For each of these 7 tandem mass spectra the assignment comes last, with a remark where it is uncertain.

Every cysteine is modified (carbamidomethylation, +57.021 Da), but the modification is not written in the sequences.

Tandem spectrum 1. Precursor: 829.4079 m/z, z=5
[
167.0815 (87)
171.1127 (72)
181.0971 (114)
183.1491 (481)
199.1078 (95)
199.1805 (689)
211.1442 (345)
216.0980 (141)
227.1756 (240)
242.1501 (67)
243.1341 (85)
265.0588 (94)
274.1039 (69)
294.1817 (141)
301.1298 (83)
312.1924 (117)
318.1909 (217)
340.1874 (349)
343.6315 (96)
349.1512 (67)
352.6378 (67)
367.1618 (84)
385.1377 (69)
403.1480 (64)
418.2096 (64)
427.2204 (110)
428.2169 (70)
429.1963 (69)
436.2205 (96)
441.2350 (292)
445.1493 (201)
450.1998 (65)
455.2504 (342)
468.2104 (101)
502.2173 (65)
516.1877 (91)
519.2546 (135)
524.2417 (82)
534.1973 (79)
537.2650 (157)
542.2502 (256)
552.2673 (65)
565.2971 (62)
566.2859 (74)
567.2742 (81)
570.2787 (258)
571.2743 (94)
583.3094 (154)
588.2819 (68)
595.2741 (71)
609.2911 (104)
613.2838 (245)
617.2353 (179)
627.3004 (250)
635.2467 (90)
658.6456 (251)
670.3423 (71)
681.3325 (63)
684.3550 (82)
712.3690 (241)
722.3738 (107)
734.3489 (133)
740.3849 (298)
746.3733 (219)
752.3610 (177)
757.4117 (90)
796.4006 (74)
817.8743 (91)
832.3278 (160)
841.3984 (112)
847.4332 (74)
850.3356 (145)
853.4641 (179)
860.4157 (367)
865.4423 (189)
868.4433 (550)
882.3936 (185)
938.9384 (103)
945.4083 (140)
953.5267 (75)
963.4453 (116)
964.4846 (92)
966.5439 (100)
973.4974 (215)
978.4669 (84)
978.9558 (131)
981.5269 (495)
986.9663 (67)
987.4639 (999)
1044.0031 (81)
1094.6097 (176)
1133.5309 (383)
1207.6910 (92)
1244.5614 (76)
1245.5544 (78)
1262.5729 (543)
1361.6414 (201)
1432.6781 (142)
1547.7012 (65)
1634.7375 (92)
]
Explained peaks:
mz,ion
171.11,internal GL
181.10,internal PT-H2O
183.15,internal IP-CO
199.11,internal PT
199.18,a2
211.14,internal IP
216.10,internal SQ
227.18,b2
242.15,internal LQ
243.13,internal LE
265.06,internal PS[Phospho]
274.10,internal SDA
294.18,internal IPT-H2O
301.13,internal HY
312.19,internal IPT
318.19,y2
340.19,internal PLE
403.15,internal ESDA
427.22,internal PLES
428.22,internal EGLQ
429.20,internal LEEG
441.24,internal PTLE
455.25,y3
519.25,internal LNYQ
534.20,internal PS[Phospho]PTA
542.25,internal PLESD
565.30,y4-H2O
566.29,y4-NH3
567.27,y8++
570.28,internal PTLEE
571.27,internal PTLEE isotope
583.31,y4
613.28,internal PLESDA
627.30,internal PTLEEG
635.25,internal PS[Phospho]PTAT
658.65,y16+++
746.37,y5
817.87,y13++
853.46,b8
860.42,y6
882.39,y14++
938.94,y15++
966.54,b9
973.50,y7
978.47,y16-H2O++
978.96,y16-NH3++
987.46,y16++
1044.00,y17++
1094.61,b10
1133.53,y8
1207.69,b11
1244.56,y9-H2O
1245.55,y9-NH3
1262.57,y9
1361.64,y10
1432.68,y11
1547.70,y12
1634.74,y13
Sequences that fit:
1. IIPTLEEGLQLPS[Phospho]PTATSQLPLESDAVECLNYQHYK[Label:13C(6)15N(2)] | favoured, 75%
2. IIPTLEEGLQLPSPTATS[Phospho]QLPLESDAVECLNYQHYK[Label:13C(6)15N(2)] | outside chance, 10%
3. IIPTLEEGLQLPSPT[Phospho]ATSQLPLESDAVECLNYQHYK[Label:13C(6)15N(2)] | outside chance, 5%
Localization is not certain.
Precursor neutral mass: 4142.003 Da

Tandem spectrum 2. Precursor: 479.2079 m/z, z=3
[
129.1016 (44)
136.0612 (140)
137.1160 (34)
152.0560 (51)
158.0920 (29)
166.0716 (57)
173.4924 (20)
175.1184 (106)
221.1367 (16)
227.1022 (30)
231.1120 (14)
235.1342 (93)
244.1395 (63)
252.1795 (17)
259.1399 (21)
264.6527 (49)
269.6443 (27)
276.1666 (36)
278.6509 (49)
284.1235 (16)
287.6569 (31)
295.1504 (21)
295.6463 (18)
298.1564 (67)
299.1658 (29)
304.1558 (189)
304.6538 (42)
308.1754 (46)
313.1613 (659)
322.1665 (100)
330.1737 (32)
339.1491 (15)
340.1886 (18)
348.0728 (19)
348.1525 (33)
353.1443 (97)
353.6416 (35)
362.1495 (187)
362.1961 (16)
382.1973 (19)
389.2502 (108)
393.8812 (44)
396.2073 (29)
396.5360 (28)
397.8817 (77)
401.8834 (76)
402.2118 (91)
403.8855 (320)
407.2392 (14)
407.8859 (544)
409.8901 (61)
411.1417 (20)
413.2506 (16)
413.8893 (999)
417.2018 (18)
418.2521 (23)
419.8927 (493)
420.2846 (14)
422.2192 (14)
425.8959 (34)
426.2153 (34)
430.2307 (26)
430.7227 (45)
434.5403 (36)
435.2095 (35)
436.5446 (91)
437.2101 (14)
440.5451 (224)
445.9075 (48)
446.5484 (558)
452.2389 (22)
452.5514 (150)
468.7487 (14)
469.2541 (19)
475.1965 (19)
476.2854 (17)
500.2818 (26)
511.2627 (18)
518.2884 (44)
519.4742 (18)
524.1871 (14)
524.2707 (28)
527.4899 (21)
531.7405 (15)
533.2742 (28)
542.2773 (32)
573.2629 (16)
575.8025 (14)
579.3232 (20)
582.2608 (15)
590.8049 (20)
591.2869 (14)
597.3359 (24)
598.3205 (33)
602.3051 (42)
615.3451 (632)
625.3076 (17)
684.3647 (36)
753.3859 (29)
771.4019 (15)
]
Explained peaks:
mz,ion
158.09,y1-NH3
175.12,y1
235.13,b4-H3PO4++
244.14,b2
259.14,y2-NH3
276.17,y2
278.65,b5-H3PO4++
284.12,b4++
308.18,y5++
313.16,b3-H3PO4
340.19,internal PEL
362.15,b6-H3PO4++
389.25,y3
411.14,b3
446.55,parent-H3PO4+++
475.20,b8-H3PO4++
500.28,y4-H2O
518.29,y4
524.19,b8++
531.74,b9-H3PO4++
582.26,b10-H3PO4++
597.34,y5-H2O
598.32,y5-NH3
615.35,y5
684.36,y6-H3PO4
771.40,y7-H3PO4
Sequences that fit:
1. RSS[Phospho]RSS[Phospho]PELTR | favoured, 70%
2. RS[Phospho]SRSS[Phospho]PELTR | outside chance, 15%
3. RSS[Phospho]RS[Phospho]SPELTR | outside chance, 5%
Localization is not certain.
Precursor neutral mass: 1434.602 Da

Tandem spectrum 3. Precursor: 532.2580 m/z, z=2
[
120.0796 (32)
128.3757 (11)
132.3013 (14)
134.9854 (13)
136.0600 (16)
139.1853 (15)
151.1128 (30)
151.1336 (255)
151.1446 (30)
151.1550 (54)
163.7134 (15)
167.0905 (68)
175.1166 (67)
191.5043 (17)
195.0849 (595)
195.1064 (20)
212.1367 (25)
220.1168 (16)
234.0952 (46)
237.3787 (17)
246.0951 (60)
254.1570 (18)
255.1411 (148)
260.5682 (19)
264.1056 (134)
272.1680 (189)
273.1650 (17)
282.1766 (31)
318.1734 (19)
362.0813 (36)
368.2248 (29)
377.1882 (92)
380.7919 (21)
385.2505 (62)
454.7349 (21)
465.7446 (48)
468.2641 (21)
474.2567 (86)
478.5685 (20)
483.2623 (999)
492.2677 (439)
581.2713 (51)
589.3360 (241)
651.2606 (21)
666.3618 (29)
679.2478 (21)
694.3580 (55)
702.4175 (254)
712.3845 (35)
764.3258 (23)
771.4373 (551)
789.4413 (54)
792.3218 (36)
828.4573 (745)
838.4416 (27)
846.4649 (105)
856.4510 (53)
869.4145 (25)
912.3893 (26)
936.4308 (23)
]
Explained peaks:
mz,ion
120.08,imm(F)
167.09,a2
175.12,y1
195.08,b2
254.16,y2-H2O
255.14,y2-NH3
264.11,b3-H3PO4
272.17,y2
318.17,internal LGF
362.08,b3
368.22,y3-NH3
377.19,b4-H3PO4
385.25,y3
483.26,parent-H3PO4++
581.27,b6-H3PO4
589.34,y5
651.26,a6
679.25,b6
694.36,b7-H3PO4
702.42,y6
771.44,y7-H3PO4
828.46,y8-H3PO4
869.41,y7
Sequences that fit:
1. HGS[Phospho]LGFLPR | secure, 99%
Elemental formula: C45H71N14O14P
Calculated mass: 1062.5012 Da
Precursor mass error: +0.3 ppm
Precursor neutral mass: 1062.501 Da

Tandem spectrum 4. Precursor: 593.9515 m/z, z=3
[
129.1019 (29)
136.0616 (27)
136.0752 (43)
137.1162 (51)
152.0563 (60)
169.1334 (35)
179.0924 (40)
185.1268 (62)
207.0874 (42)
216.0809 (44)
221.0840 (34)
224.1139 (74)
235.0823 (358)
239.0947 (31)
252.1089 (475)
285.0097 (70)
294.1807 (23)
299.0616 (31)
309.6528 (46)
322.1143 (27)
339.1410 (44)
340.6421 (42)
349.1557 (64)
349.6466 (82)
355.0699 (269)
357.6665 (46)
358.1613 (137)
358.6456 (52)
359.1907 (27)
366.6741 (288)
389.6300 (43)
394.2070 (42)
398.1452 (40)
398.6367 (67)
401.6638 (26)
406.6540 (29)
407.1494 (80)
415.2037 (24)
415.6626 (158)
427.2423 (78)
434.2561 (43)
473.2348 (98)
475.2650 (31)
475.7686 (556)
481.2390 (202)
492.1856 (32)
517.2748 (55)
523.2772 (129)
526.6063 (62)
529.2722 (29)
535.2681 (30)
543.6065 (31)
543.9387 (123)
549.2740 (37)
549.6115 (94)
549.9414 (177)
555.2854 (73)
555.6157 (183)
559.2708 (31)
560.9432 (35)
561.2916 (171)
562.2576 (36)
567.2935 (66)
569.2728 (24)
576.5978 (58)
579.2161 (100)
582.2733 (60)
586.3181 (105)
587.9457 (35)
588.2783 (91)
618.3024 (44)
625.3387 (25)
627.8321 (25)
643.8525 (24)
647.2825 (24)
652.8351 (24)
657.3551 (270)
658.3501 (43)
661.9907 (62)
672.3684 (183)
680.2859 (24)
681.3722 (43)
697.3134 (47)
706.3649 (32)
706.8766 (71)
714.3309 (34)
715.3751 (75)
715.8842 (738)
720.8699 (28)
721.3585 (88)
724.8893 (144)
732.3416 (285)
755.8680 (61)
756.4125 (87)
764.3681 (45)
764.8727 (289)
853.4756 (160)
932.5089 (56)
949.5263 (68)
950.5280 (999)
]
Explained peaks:
mz,ion
185.13,y1
224.11,a2
235.08,b2-NH3
252.11,b2
294.18,internal PPV
322.11,b3-NH3
339.14,b3
359.19,y3
366.67,b7-H3PO4++
406.65,b7-H2O++
407.15,b7-NH3++
415.20,b8-H3PO4++
415.66,b7++
427.24,y8++
473.23,y4
475.77,y9++
481.24,y13+++
492.19,internal GS[Phospho]R[Label:13C(6)15N(4)]T
561.29,parent-H3PO4+++
586.32,y5
587.95,parent-H2O+++
588.28,parent-NH3+++
643.85,y12-H3PO4++
657.36,y6
658.35,y6 isotope
672.37,y13-H3PO4++
715.88,y14-H3PO4++
721.36,y13++
732.34,b7-H3PO4
755.87,y14-H2O++
764.87,y14++
853.48,y8
950.53,y9
Sequences that fit:
1. NHSGS[Phospho]R[Label:13C(6)15N(4)]TPPVALNSSR[Label:13C(6)15N(4)] | uncertain, 55%
2. NHSGSR[Label:13C(6)15N(4)]T[Phospho]PPVALNSSR[Label:13C(6)15N(4)] | uncertain, 40%
Localization is not certain.
Precursor neutral mass: 1778.833 Da

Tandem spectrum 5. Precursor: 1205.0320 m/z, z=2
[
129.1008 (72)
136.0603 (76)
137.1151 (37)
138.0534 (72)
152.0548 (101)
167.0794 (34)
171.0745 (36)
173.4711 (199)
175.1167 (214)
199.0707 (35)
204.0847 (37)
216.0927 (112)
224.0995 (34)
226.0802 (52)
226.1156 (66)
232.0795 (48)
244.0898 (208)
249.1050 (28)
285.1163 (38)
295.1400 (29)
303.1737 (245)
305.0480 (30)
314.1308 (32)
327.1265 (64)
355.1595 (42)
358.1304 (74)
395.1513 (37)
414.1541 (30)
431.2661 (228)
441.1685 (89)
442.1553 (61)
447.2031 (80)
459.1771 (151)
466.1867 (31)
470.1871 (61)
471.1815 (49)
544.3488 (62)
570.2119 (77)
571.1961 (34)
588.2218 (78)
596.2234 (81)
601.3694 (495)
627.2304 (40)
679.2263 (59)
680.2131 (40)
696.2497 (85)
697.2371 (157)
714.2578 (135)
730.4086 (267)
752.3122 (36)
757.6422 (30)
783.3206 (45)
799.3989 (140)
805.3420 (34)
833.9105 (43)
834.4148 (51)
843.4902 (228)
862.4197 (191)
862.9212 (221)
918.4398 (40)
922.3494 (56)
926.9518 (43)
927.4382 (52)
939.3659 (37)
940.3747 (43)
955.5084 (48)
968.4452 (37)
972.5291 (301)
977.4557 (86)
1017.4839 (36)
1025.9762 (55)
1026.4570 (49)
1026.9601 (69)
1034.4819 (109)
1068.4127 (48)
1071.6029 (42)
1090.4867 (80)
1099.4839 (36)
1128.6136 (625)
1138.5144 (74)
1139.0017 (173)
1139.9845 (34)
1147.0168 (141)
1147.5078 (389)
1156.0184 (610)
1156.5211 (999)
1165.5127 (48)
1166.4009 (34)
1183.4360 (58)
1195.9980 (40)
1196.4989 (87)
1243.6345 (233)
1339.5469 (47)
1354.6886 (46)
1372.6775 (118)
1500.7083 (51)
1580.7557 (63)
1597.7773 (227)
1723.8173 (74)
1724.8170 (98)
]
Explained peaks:
mz,ion
175.12,y1
216.09,a2
226.08,b2-H2O
226.12,internal PQ
244.09,b2
303.17,y2
355.16,internal PQE
358.13,b3
431.27,y3
441.17,b4-H2O
442.16,b4-NH3
459.18,b4
470.19,internal PQED
544.35,y4
570.21,b5-H2O
571.20,b5-NH3
588.22,b5
601.37,y5
627.23,b6-H2O
714.26,b7-H3PO4
730.41,y6
799.40,y14++
833.91,y15-H3PO4++
834.41,y15-H3PO4++ isotope
843.49,y7
862.42,y16-H3PO4++
862.92,y16-H3PO4++ isotope
926.95,y17-H3PO4++
927.44,y17-H3PO4++ isotope
939.37,b9-H3PO4
940.37,b9-H3PO4 isotope
955.51,y8-NH3
972.53,y8
977.46,y18-H3PO4++
1026.46,y18++
1026.96,y18++ isotope
1034.48,y19-H3PO4++
1068.41,b10-H3PO4
1071.60,y9
1128.61,y10
1139.00,y20-H2O++
1156.02,parent-H3PO4++
1156.52,parent-H3PO4++ isotope
1166.40,b10
1183.44,b11-H3PO4
1196.00,parent-H2O++
1196.50,parent-NH3++
1243.63,y11
1354.69,y12-H2O
1372.68,y12
1580.76,y14-NH3
1597.78,y14
1723.82,y16-H3PO4
1724.82,y16-H3PO4 isotope
Sequences that fit:
1. NENTEGS[Phospho]PQEDGVELEGLKQR | secure, 99%
Elemental formula: C94H154N29O43P
Calculated mass: 2408.0493 Da
Precursor mass error: +0.1 ppm
Precursor neutral mass: 2408.049 Da

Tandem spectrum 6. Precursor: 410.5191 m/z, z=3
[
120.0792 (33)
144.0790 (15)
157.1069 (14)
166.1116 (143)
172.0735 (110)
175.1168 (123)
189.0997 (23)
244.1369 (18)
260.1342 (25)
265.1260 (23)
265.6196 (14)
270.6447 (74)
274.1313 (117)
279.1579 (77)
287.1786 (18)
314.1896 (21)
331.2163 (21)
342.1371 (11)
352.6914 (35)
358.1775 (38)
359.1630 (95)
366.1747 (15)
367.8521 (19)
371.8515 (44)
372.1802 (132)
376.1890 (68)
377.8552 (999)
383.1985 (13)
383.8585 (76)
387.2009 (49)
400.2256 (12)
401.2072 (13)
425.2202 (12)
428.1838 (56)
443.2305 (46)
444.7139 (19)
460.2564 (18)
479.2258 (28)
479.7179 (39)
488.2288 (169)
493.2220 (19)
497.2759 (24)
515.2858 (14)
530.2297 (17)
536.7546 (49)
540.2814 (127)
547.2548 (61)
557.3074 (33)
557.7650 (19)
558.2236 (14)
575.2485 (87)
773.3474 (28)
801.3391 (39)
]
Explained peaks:
mz,ion
120.08,imm(F)
157.11,y1-H2O
166.11,y2++
175.12,y1
244.14,b2
270.64,y4-NH3++
279.16,y4++
314.19,y2-NH3
331.22,y2
342.14,b3-NH3
352.69,y5++
359.16,b3
377.86,parent-H3PO4+++
383.20,internal PER
387.20,y6-H3PO4++
428.18,b4-H3PO4
443.23,y3-NH3
444.71,y7-H3PO4++
460.26,y3
479.23,b8-H3PO4++
488.23,y8-H3PO4++
540.28,y4-NH3
557.31,y4
575.25,b5-H3PO4
801.34,b7-H3PO4
Sequences that fit:
1. RSDS[Phospho]FPERR | secure, 99%
Elemental formula: C47H77N18O19P
Calculated mass: 1228.5350 Da
Precursor mass error: +0.4 ppm
Precursor neutral mass: 1228.535 Da

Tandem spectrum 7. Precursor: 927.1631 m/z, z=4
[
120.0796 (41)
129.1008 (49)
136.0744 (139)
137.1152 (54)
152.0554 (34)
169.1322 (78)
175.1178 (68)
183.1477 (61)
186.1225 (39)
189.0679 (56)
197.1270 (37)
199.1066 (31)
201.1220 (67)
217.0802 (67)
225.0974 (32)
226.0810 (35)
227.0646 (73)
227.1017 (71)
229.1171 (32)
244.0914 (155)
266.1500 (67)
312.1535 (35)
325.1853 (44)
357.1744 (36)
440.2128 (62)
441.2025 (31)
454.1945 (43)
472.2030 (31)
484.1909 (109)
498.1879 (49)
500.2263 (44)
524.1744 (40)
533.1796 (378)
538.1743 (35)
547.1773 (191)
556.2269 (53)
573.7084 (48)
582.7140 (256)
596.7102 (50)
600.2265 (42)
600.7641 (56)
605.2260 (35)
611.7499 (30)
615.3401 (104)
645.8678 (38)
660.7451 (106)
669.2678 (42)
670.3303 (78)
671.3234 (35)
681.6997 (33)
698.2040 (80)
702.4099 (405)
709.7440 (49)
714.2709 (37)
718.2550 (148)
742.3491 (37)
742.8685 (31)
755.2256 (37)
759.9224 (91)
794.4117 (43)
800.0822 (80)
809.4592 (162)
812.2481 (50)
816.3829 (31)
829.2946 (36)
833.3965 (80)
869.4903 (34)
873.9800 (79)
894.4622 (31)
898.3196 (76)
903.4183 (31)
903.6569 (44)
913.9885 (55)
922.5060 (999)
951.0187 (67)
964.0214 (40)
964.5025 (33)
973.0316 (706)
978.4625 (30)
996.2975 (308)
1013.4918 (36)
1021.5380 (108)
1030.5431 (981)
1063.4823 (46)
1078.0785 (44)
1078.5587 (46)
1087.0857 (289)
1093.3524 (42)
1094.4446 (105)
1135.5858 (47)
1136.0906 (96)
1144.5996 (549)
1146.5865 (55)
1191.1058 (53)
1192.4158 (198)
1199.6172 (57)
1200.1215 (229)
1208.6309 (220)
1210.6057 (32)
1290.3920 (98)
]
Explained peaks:
mz,ion
136.07,imm(Y)
169.13,internal PV-CO
175.12,y1
186.12,b2
197.13,internal PV
199.11,internal TP
201.12,internal DI-CO
217.08,internal DT
227.10,internal PE
229.12,internal DI
244.09,internal QD
325.19,internal PVQ
357.17,internal QDI
440.21,internal PVQD
441.20,internal PEVD
472.20,internal QDID
547.18,b11-H3PO4++
596.71,b12-H3PO4++
600.23,b6-H3PO4
615.34,y15+++
645.87,y10++
660.75,b13-H3PO4++
698.20,b6
702.41,y11++
714.27,b8-H3PO4
718.26,b14-H3PO4++
755.23,b7
759.92,y12++
809.46,y13++
812.25,b8
829.29,b9-H3PO4
869.49,y7-NH3
873.98,y14++
913.99,y15-NH3++
922.51,y15++
964.02,y16-H2O++
973.03,y16++
996.30,b10-H3PO4
1021.54,y17-H2O++
1030.54,y17++
1078.08,y18-H2O++
1087.09,y18++
1093.35,b11-H3PO4
1135.59,y19-H2O++
1136.09,y19-NH3++
1144.60,y19++
1192.42,b12-H3PO4
1199.62,y20-H2O++
1200.12,y20-NH3++
1208.63,y20++
1290.39,b12
Sequences that fit:
1. KGS[Phospho]DDDGGDS[Phospho]PVQDIDTPEVDLYQLQVNTLRR | secure, 99%
Elemental formula: C148H239N43O64P2
Calculated mass: 3704.6244 Da
Precursor mass error: -0.3 ppm
Precursor neutral mass: 3704.623 Da

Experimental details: The material is from Homo sapiens. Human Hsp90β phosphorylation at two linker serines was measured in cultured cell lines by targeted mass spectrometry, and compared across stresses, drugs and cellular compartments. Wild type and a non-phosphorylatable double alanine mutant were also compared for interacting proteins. What were the spectra measured on? Orbitrap Fusion.